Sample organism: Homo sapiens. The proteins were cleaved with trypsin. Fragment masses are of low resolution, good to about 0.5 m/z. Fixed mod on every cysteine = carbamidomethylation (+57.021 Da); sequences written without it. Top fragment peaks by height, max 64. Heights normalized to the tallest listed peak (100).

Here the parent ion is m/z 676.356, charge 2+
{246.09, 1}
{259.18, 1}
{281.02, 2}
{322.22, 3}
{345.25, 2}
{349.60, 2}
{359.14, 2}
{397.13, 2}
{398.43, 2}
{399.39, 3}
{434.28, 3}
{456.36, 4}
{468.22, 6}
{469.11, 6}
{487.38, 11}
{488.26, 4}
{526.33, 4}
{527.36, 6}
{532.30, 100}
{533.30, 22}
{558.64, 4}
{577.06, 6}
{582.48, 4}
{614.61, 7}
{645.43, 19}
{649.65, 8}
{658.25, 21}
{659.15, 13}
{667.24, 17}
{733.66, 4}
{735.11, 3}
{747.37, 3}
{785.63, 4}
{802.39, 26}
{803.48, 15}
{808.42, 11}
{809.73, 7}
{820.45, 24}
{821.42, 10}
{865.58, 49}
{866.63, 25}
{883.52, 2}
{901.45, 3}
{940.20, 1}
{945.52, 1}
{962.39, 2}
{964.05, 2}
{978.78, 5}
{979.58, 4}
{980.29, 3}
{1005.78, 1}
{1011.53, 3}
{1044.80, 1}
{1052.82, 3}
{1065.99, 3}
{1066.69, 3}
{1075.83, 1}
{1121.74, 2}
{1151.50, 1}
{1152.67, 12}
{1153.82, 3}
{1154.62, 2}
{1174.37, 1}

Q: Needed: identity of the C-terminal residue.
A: The residue is arginine (R).

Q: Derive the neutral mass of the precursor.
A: Applying (m/z − 1.00728) × 2 yields 1350.697 Da.

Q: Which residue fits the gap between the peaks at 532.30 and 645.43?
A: It works out to 113.13, which fits leucine or isoleucine (L/I) (residue mass 113.08).

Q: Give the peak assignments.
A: y2 (322.22) | y4 (532.30) | y5 (645.43) | y6 (808.42) | y7 (865.58) | y8 (978.78) | y10 (1152.67) | y10^2 (577.06) | b5 (487.38) | b8 (820.45) | b6-18 (526.33) | b6-17 (527.36) | b8-18 (802.39) | precursor-18^2 (667.24) | b5 iso1 (488.26) | y4 iso1 (533.30) | b8 iso1 (821.42) | y7 iso1 (866.63) | y10 iso1 (1153.82)

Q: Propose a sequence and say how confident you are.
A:
#1 AQSSLGYIPLM(+15.99)R, very strong, 99%